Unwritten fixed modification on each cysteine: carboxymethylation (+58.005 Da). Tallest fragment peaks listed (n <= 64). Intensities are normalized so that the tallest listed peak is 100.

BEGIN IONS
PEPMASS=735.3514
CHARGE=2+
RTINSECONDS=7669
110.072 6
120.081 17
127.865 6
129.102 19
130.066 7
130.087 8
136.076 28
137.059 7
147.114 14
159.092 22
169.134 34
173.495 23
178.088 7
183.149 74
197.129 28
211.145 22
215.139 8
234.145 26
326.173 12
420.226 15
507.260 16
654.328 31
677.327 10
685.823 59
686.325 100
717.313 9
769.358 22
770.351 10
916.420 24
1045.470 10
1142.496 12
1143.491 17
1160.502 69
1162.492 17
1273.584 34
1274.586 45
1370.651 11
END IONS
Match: VPLS[+27.9949]EFDFSWSK
Confidence: high
Runners-up: n/a
Theoretical neutral mass: 1468.6874 Da | Precursor error: +0.5 ppm | Share of listed intensity explained: 74% | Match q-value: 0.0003 | From protein: ATP-dependent RNA helicase DDX18 (DDX18, Q9NVP1) | Species: Homo sapiens | Observed mass: 1468.688 Da
Assignments: 120.081 = Imm-F; 129.102 = y1-H2O; 130.087 = y1-NH3; 147.114 = y1; 159.092 = Imm-W; 169.134 = a2; 183.149 = int PL-CO; 197.129 = b2; 211.145 = int PL; 234.145 = y2; 326.173 = int PLS[+27.9949]; 420.226 = y3; 507.260 = y4; 654.328 = y5; 685.823 = y11++; 717.313 = int PLS[+27.9949]EFD; 769.358 = y6; 916.420 = y7; 1045.470 = y8; 1142.496 = y9-H2O; 1143.491 = y9-H2O isotope; 1160.502 = y9; 1273.584 = y10; 1274.586 = y10 isotope; 1370.651 = y11

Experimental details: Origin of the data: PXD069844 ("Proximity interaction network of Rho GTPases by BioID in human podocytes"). Derived from Homo sapiens. Sample details: material: immortalized podocytes, streptavidin pulldown; treatment: BioID bait Cdc42; genotype: wild type. Proteins were digested with trypsin. MS/MS acquired on Orbitrap Fusion.